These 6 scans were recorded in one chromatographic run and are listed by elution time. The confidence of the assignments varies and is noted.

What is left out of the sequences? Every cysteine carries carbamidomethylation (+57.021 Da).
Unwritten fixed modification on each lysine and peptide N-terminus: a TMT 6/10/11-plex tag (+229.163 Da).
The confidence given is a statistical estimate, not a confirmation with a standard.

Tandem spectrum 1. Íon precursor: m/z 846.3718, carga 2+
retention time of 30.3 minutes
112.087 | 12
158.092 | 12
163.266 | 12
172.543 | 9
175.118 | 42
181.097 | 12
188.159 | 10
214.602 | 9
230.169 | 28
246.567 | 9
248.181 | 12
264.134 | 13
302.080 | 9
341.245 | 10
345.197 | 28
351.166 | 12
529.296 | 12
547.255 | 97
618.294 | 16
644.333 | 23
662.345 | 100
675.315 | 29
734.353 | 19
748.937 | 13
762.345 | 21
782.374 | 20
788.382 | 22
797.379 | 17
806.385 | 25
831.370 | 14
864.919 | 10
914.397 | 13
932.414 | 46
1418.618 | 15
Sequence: DSDAGSST[+79.9663]PTTSTR (leaning); DSDAGSS[+79.9663]TPTTSTR (doubtful)
These differ only in where the modification sits.
Protein match: SWI/SNF-related matrix-associated actin-dependent regulator of chromatin subfamily A member 4 (SMARCA4, P51532)
Organism: Homo sapiens
Peak labels for the leading candidate: 112.087: immonium R-NH3; 158.092: y1-NH3; 175.118: y1; 230.169: cleaved tag; 345.197: b1; 547.255: b3; 618.294: b4; 644.333: y6-H2O; 662.345: y6; 675.315: b5; 734.353: a6; 762.345: b6; 797.379: precursor-H3PO4++; 831.370: b7-H2O; 932.414: b8-H3PO4

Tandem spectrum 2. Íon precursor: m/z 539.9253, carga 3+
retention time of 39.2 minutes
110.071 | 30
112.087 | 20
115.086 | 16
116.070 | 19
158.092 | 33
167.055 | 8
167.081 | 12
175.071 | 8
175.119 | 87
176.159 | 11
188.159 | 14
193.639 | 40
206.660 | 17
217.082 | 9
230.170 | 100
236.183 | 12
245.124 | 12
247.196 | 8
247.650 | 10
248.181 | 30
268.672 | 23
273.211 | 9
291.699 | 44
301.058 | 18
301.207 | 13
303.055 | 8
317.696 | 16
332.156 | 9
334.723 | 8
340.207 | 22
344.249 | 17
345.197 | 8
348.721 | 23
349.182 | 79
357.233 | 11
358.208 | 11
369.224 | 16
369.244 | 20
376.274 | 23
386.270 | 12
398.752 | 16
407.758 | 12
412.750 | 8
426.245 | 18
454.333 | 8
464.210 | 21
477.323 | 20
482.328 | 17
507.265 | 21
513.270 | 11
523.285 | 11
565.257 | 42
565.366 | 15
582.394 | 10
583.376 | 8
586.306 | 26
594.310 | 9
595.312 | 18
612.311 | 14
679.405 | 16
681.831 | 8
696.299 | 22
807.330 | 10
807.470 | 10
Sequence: RIT[+79.9663]NQMTDSSR (confident)
Chemical formula: C58[13C]4H110N20[15N]O25PS
Error: -0.2 ppm
Protein match: Disheveled-associated activator of morphogenesis 1 (DAAM1, Q9Y4D1)
Organism: Homo sapiens
Peak labels: 112.087: immonium R-NH3; 158.092: y1-NH3; 175.071: int. SS; 175.119: y1; 193.639: b1++; 217.082: int. TD; 230.170: cleaved tag; 245.124: y2-NH3; 291.699: b3-H3PO4++; 332.156: y3-NH3; 348.721: b4-H3PO4++; 349.182: y3; 386.270: b1; 412.750: b5-H3PO4++; 464.210: y4; 482.328: b2-NH3; 507.265: precursor-H3PO4+++; 565.257: y5; 582.394: b3-H3PO4; 586.306: b8-H3PO4++; 696.299: y6; 807.330: y7-NH3

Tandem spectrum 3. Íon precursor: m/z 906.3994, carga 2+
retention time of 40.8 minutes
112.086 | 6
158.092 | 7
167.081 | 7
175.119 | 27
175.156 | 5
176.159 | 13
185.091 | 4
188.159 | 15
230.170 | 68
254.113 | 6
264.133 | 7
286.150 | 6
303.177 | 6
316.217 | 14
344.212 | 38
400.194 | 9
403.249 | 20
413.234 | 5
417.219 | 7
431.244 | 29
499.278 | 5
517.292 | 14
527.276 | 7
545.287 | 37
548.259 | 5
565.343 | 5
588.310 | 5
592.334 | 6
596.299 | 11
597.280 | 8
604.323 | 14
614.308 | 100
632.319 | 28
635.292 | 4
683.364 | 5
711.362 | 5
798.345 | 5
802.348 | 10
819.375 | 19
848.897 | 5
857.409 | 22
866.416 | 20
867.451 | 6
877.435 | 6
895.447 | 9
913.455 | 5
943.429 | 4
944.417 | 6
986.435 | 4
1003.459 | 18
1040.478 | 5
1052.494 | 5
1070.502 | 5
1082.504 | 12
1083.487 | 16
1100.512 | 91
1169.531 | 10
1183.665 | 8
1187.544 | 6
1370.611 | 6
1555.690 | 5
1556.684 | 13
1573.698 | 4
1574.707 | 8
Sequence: NSNS[+79.9663]PPSPSSMNQR (confident)
Chemical formula: C66[13C]4H116N22[15N]O29PS
Error: -1.6 ppm
Protein match: Interferon regulatory factor 2-binding protein 2 (IRF2BP2, Q7Z5L9)
Organism: Homo sapiens
Peak labels: 112.086: immonium R-NH3; 158.092: y1-NH3; 167.081: int. PS-H2O; 175.119: y1; 185.091: int. PS; 230.170: cleaved tag; 286.150: y2-NH3; 303.177: y2; 316.217: a1; 344.212: b1; 400.194: y3-NH3; 403.249: a2; 413.234: b2-H2O; 417.219: y3; 431.244: b2; 517.292: a3; 527.276: b3-H2O; 545.287: b3; 548.259: y4; 614.308: b4-H3PO4; 635.292: y5; 711.362: b5-H3PO4; 802.348: y7-NH3; 819.375: y7; 857.409: precursor-H3PO4++; 895.447: b7-H3PO4; 986.435: y9-NH3; 1003.459: y9; 1082.504: y10-H2O; 1083.487: y10-NH3; 1100.512: y10; 1169.531: y11-H3PO4; 1370.611: y13-H3PO4

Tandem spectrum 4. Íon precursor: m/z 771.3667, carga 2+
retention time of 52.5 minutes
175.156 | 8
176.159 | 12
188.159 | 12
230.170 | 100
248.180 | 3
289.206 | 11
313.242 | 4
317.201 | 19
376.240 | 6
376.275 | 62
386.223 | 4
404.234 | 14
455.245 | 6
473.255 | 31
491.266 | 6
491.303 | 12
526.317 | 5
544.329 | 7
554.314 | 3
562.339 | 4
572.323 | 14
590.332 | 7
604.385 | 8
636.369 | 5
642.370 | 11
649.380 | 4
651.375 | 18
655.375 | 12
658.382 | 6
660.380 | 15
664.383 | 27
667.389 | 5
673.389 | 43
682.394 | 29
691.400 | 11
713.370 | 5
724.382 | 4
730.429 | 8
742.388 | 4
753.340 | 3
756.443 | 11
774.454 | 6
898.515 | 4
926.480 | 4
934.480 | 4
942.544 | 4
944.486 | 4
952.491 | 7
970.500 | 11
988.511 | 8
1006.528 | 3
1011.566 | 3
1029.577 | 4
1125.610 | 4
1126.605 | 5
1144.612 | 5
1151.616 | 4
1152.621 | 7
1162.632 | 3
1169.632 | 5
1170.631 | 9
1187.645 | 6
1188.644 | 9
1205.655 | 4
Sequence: SSS[+79.9663]VT[+79.9663]SIDK (tentative); SSSVT[+79.9663]S[+79.9663]IDK (doubtful); SSS[+79.9663]VTS[+79.9663]IDK (doubtful)
These differ only in where the modification sits.
Protein match: Syntaxin-binding protein 5 (STXBP5, Q5T5C0)
Organism: Homo sapiens
Peak labels for the leading candidate: 230.170: cleaved tag; 289.206: a1; 317.201: b1; 376.240: a2; 376.275: y1; 386.223: b2-H2O; 404.234: b2; 473.255: b3-H3PO4; 491.303: y2; 572.323: b4-H3PO4; 604.385: y3; 753.340: b5-H3PO4; 774.454: y5-H3PO4

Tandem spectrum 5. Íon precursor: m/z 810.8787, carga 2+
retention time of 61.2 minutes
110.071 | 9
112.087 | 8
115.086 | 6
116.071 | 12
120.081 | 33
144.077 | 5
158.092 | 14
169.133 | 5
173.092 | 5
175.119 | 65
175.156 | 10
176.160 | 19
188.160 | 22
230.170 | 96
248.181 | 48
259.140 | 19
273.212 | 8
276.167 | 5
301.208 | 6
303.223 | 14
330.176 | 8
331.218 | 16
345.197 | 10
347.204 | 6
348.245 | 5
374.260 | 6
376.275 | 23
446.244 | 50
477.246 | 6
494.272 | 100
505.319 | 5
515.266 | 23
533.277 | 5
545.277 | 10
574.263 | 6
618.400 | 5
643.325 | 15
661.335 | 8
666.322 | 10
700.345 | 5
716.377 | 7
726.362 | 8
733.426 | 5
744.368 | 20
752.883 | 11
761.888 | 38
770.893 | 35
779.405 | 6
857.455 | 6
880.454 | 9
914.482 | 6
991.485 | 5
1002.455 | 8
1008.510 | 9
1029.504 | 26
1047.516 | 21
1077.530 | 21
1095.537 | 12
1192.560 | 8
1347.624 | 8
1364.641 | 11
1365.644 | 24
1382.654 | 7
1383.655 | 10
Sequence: TDS[+79.9663]QTIGDFATR (fairly confident); TDSQT[+79.9663]IGDFATR (doubtful)
These differ only in where the modification sits.
Chemical formula: C62[13C]4H107N17[15N]O27P
Error: +2.1 ppm
Protein match: Isoform 2 of GRB2-associated-binding protein 1 (GAB1, Q13480-2)
Organism: Homo sapiens
Peak labels for the leading candidate: 112.087: immonium R-NH3; 120.081: immonium F; 158.092: y1-NH3; 173.092: int. AT; 175.119: y1; 230.170: cleaved tag; 259.140: y2-NH3; 276.167: y2; 303.223: a1; 330.176: y3-NH3; 331.218: b1; 347.204: y3; 446.244: b2; 477.246: y4-NH3; 494.272: y4; 515.266: b3-H3PO4; 643.325: b4-H3PO4; 666.322: y6; 744.368: b5-H3PO4; 761.888: precursor-H3PO4++; 779.405: y7; 857.455: b6-H3PO4; 880.454: y8; 914.482: b7-H3PO4; 991.485: y9-NH3; 1008.510: y9; 1029.504: b8-H3PO4; 1077.530: y10-H3PO4; 1192.560: y11-H3PO4

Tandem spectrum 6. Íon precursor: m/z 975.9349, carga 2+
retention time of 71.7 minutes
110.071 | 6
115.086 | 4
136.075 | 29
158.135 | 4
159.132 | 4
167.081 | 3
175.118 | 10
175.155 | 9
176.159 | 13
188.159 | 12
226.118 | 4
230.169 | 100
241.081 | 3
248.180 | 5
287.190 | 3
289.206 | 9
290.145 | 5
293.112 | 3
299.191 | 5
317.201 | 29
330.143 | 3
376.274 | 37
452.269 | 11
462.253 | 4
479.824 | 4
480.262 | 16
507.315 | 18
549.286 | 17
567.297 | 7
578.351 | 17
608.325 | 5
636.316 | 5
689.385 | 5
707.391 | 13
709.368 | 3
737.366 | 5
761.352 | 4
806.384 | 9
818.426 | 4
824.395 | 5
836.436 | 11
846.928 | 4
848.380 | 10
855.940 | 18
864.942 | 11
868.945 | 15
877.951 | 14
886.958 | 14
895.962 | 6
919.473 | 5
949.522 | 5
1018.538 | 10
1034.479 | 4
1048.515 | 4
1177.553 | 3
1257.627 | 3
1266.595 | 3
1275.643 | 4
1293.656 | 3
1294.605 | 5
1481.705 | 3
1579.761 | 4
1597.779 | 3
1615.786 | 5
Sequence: SYSS[+79.9663]TS[+79.9663]IEEAMK (tentative); SYSST[+79.9663]S[+79.9663]IEEAMK (doubtful); SYS[+79.9663]STS[+79.9663]IEEAMK (doubtful)
These differ only in where the modification sits.
Protein match: RalBP1-associated Eps domain-containing protein 2 (REPS2, Q8NFH8)
Organism: Homo sapiens
Peak labels for the leading candidate: 136.075: immonium Y; 230.169: cleaved tag; 289.206: a1; 317.201: b1; 376.274: y1; 452.269: a2; 462.253: b2-H2O; 480.262: b2; 507.315: y2; 549.286: b3-H2O; 567.297: b3; 578.351: y3; 636.316: b4-H3PO4; 689.385: y4-H2O; 707.391: y4; 737.366: b5-H3PO4; 818.426: y5-H2O; 836.436: y5; 949.522: y6; 1018.538: y7-H3PO4

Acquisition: The biological material was derived from Homo sapiens. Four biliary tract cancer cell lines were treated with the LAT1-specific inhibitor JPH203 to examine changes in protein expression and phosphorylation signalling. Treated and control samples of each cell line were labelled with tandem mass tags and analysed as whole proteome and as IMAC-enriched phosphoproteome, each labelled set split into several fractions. Experimental condition: strain: KKU-213; material: biliary tract cancer cells; extract: IMAC phosphopeptide enrichment. Protease used: trypsin. The instrument in this experiment was Q Exactive.